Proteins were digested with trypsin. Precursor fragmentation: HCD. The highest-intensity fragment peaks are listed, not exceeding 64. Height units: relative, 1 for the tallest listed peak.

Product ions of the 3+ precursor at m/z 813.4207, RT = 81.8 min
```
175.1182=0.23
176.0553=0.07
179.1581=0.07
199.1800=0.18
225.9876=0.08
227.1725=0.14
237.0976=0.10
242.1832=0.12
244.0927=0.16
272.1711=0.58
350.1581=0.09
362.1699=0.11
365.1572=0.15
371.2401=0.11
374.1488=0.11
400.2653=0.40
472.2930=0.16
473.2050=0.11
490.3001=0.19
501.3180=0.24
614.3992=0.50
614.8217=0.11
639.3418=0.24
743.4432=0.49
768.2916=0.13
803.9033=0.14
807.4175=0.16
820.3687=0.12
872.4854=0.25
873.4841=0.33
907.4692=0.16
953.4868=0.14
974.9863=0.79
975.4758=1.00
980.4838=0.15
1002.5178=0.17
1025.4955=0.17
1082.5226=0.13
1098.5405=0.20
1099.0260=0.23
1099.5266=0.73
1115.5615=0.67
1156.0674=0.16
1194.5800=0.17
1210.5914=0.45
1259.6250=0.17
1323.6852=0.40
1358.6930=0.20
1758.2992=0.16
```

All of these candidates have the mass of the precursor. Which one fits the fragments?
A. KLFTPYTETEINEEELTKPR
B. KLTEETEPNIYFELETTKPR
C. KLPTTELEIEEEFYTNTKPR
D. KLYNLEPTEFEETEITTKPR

Option A: KLFTPYTETEINEEELTKPR. Count the b and y ions that match: 16 for A, 6 for B, 6 for C and 6 for D.

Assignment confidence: very strong
Fragment matches:
175.1182	y1
242.1832	b2
244.0927	int NE
272.1711	y2
362.1699	int TPY
371.2401	b3-18
400.2653	y3
472.2930	b4-18
490.3001	b4
501.3180	y4
614.3992	y5
614.8217	y10(2+)
743.4432	y6
807.4175	parent-18(3+)
872.4854	y7
974.9863	y16(2+)
1025.4955	y17(2+)
1098.5405	y9-17
1099.0260	y18(2+)
1115.5615	y9
1210.5914	b10
1323.6852	b11